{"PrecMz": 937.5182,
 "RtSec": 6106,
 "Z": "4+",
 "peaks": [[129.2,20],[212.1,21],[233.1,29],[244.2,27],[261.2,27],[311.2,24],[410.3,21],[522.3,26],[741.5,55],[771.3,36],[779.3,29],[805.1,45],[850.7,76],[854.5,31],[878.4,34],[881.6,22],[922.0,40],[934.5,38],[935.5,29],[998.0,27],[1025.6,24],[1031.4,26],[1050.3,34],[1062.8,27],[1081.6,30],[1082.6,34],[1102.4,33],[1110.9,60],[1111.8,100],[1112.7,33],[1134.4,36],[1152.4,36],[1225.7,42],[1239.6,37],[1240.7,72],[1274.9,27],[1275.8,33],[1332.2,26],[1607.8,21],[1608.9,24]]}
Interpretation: IFSPNVVNLTLVDLPGMTKVPVGDQPKDIEIQ[Deamidated]IR - 30%; else IFSPNVVNLTLVDLPGMTKVPVGDQ[Deamidated]PKDIEIQIR - 25%; else IFSPNVVNLTLVDLPGMTKVPVGDQPKDIEIQIR as its M+1 isotope - 20%
Ion assignments, assuming the first:
a2	233.1
b2	261.2
y20(3+)	741.5
y21(3+)	779.3
y14(2+)	805.1
y23(3+)	850.7
y15(2+) or b8-17	854.5
y25(3+)	922.0
y27(3+)	998.0
y18-18(2+)	1025.6
y20(2+)	1111.8
y31(3+)	1134.4
y22(2+)	1225.7
y10	1240.7
y14	1608.9

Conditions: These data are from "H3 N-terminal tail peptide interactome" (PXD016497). The sample was sourced from Xenopus laevis. Sample details: material: egg extract; extract: biotinylated H3.3 N-terminal tail peptide pull-down, streptavidin beads. The peptides come from proteins digested with trypsin. Acquired on Orbitrap Fusion with HCD. MS2 resolution: low (0.5 m/z tolerance).